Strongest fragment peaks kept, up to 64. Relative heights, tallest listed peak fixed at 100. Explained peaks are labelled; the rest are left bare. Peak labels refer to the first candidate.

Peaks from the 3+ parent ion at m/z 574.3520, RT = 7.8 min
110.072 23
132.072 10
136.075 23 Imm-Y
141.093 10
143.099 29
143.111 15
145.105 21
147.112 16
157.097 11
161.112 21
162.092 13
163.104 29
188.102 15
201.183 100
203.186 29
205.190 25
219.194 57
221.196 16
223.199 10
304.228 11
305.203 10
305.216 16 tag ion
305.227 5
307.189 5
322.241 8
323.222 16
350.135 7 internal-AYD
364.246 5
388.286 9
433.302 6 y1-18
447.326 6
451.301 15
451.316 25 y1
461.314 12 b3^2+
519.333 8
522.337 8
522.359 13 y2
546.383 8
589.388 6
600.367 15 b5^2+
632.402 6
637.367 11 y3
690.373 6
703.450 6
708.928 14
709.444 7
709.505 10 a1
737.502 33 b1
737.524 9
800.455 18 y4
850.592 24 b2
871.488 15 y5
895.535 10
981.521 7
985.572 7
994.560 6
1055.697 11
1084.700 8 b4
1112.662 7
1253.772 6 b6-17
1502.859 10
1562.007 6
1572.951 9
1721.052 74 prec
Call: (itraq8)-K(itraq8)IAYDAK(itraq8) [0.99]
Formula: C58[13C]21H133N18[15N]3O20 | Error: -18.0 ppm | Intensity explained: 31% | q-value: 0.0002 | Observed mass: 1720.034 Da | Residues whose order the peaks leave open: none

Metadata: Sampled organism(s): Arachis hypogaea. Recorded for this sample: run type: fraction series; material: shell; extract: high-pH reversed-phase peptide fraction; itraq channels: mixed treatment conditions. Protease used: trypsin. Measured on TripleTOF 5600.